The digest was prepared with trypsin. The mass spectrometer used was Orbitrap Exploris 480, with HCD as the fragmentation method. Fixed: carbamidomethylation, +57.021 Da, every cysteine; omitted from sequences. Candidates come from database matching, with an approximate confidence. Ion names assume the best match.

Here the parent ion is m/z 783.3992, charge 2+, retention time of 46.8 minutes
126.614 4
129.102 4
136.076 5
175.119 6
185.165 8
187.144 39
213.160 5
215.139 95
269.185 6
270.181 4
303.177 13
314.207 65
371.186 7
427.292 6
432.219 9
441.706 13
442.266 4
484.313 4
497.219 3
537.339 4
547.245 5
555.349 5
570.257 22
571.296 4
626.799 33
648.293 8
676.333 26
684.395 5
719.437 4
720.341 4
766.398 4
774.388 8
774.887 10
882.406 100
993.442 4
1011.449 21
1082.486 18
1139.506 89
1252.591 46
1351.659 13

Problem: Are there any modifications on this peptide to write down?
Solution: No.

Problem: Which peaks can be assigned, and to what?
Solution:
175.119 → y1
185.165 → internal LV-CO
187.144 → a2
213.160 → internal LV
215.139 → b2
270.181 → internal VIG
303.177 → y2
314.207 → b3
427.292 → b4
432.219 → y3
441.706 → y7++
484.313 → b5
497.219 → y8-H2O++
537.339 → b6-H2O
547.245 → y4
555.349 → b6
570.257 → y10++
626.799 → y11++
648.293 → y5
676.333 → y12++
684.395 → b7
774.388 → parent-H2O++
774.887 → parent-NH3++
882.406 → y7
993.442 → y8-H2O
1011.449 → y8
1082.486 → y9
1139.506 → y10
1252.591 → y11
1351.659 → y12

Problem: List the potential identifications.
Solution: TLVIGAEPHTDEQR [0.99]

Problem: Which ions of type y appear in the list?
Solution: y1, y2, y3, y4, y5, y7, y8, y9, y10, y11 and y12.

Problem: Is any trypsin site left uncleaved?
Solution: None.

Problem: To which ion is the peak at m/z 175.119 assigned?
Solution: For m/z 175.119, the assignment is y1: the last residue (R), charge 1+.

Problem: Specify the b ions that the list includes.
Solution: b2, b3, b4, b5, b6 and b7.